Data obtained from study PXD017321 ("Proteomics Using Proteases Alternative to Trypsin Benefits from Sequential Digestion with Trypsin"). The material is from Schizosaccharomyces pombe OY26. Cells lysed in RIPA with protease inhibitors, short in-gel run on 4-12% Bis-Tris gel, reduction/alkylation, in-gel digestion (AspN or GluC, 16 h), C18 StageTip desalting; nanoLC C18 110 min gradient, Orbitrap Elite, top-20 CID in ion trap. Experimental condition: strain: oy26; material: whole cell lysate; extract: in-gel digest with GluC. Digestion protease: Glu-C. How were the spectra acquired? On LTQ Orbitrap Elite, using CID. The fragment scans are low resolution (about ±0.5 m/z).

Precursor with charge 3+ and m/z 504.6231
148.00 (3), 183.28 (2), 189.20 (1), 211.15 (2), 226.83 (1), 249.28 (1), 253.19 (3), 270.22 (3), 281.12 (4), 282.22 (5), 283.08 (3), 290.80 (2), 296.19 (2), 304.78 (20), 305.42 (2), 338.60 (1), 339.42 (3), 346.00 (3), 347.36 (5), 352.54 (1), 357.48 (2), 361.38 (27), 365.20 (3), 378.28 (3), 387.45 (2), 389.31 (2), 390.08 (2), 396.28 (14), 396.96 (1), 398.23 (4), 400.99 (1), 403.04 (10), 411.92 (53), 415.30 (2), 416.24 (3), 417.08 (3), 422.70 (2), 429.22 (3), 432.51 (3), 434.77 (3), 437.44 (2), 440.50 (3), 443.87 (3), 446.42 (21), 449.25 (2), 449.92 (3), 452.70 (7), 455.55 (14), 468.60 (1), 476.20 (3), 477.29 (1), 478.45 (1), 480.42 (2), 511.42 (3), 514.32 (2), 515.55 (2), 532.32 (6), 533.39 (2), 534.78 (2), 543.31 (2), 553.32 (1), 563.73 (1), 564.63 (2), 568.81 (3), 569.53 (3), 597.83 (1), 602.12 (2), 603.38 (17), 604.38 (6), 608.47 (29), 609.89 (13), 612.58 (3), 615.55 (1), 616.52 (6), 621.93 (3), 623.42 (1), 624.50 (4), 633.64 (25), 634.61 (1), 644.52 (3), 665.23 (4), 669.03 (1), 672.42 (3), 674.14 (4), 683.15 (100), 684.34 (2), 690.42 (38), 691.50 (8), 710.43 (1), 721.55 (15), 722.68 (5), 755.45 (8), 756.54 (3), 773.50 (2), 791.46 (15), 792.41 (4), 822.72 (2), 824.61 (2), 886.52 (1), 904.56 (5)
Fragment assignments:
* 532.32 = y4
* 603.38 = y5 +A
* 690.42 = y6 +S
* 791.46 = y7 +T
* 396.28 = y7++
* 904.56 = y8 +I
* 621.93 = y11++ +PLQ
* 270.22 = b2 +LR
* 608.47 = b5 +PLQ
* 304.78 = b5++
* 721.55 = b6 +I
* 361.38 = b6++
* 411.92 = b7++ +T
* 455.55 = b8++ +S
* 633.64 = b11++ +ARE
* 683.15 = b12++ +V
* 253.19 = b2-NH3
* 403.04 = b7-H2O++
* 446.42 = b8-H2O++
* 533.39 = y4 iso1
* 604.38 = y5 iso1
* 691.50 = y6 iso1
* 722.68 = b6 iso1
* 792.41 = y7 iso1
Peptide candidates: {"LRPLQITSAREVE": 0.99}
PTMs: none; Mass error: +0.5 ppm; Share of listed intensity explained: 69%; Backbone bonds with an ion: 8 of 12; Organism: Schizosaccharomyces pombe; Order taken from the database: L1-R2, P3-Q5, R10-E11